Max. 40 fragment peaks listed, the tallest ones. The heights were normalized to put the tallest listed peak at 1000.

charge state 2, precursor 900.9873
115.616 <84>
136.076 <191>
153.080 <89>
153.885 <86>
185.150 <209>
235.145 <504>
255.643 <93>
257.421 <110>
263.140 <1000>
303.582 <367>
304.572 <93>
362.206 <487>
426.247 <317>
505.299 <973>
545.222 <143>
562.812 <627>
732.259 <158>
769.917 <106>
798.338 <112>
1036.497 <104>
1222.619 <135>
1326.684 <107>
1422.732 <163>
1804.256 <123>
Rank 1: VYVISDDNIISRPGPR (confidence 0.90)
Modified residues: none | Chemical formula: C79H129N23O25 | Theoretical neutral mass: 1799.9530 Da | Error: +3.9 ppm | Share of listed intensity explained: 72% | Neutral mass: 1799.960 Da | Order taken from the database: V1-Y2, S5-D6, N8-R12, P13-R16
Explained peaks: 136.08 Y immonium, 235.15 a2, 263.14 b2, 362.21 b3, 426.25 y4, 505.30 y9^2+, 562.81 y10^2+, 769.92 y14^2+, 1222.62 y11-NH3, 1326.68 y12, 1422.73 y13-NH3

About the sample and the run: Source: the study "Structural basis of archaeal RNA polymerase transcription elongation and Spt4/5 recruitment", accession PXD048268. Taxonomy: Pyrococcus furiosus. Structure-function study of archaeal RNA polymerase and Spt4/5 in Pyrococcus furiosus. Affinity purification-mass spectrometry compared His-tagged RNA polymerase (rpoD-tagged strain) pulldowns with a His-tag-only control strain to identify interacting proteins, four replicates each. Recorded for this sample: material: His-tag affinity eluate from cell lysate; genotype: His-tagged rpoD (RNA polymerase subunit D); treatment: pulldown bait: His-tagged RNA polymerase; time: 12 hours growth; medium: half-strength SME with yeast extract, peptone, pyruvate; setting: 95 °C, anaerobic. Digestion protease: trypsin. The mass spectrometer was Q Exactive HF.